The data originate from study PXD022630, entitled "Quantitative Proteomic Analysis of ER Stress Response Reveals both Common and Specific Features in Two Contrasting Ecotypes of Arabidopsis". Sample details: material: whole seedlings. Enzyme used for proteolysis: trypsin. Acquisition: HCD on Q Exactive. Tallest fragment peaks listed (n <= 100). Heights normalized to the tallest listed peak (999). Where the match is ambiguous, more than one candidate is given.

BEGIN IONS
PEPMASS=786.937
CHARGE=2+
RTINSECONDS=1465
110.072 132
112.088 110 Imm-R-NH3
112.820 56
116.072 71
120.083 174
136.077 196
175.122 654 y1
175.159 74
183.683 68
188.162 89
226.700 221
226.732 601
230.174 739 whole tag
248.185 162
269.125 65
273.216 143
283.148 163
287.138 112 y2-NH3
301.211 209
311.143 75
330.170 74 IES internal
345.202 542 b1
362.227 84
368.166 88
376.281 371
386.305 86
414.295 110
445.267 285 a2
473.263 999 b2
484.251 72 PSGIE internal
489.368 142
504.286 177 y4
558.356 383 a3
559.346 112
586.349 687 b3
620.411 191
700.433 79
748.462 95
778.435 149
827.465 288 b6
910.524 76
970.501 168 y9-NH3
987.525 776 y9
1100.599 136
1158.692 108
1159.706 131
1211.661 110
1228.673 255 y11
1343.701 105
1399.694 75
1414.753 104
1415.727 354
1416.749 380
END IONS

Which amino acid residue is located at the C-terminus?
Arginine (R)

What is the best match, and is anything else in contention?
[TMT6plex]-DQIPSGIESLER (0.99)